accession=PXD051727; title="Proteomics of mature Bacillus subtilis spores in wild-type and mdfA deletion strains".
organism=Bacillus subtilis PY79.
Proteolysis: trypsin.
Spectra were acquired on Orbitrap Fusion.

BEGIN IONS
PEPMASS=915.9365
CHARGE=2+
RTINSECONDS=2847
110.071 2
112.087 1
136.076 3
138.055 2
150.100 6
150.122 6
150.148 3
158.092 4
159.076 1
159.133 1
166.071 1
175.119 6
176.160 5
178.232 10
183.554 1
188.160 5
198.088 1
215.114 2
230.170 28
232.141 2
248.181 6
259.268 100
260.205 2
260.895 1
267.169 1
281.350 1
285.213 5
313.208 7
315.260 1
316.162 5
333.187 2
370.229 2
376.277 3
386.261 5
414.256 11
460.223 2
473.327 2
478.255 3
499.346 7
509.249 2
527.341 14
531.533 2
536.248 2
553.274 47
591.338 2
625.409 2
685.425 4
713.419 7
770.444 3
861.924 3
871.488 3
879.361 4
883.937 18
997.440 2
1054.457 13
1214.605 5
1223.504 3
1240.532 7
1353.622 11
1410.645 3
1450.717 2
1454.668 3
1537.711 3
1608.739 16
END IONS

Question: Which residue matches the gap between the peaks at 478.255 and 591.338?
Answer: Measured gap 113.083 versus residue mass 113.084: a match to leucine or isoleucine (L/I).

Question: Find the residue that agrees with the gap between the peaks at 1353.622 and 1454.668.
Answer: Spacing 101.046 -> threonine (T), residue mass 101.048.

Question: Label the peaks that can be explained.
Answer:
immonium R-NH3 112.087
immonium Y 136.076
y1-NH3 158.092
y1 175.119
y2-NH3 215.114
intact tag 230.170
y2 232.141
y3-NH3 316.162
y3 333.187
b2-CH4SO 414.256
b2 478.255
b3-CH4SO 527.341
y5-NH3 536.248
y5 553.274
b3 591.338
b4-CH4SO 713.419
b5-CH4SO 770.444
b6-CH4SO 871.488
y8-NH3 879.361
precursor-CH4SO^2 883.937
y9 997.440
y10 1054.457
b9-CH4SO 1214.605
y11-NH3 1223.504
y11 1240.532
y12 1353.622
y13 1454.668

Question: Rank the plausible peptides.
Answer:
1. [+229.1629]-M[+15.9949]TLWGTNNDGYTGR (99%)

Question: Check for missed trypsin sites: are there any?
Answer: None present.

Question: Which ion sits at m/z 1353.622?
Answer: The ion at m/z 1353.622 is y12, corresponding to the last 12 residues (LWGTNNDGYTGR), charge 1+.

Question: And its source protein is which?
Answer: Uncharacterized protein YncM (yncM, O31803), residues 161 to 174; number of other genes with the same peptide: 1.

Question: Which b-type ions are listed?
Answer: b2 and b3.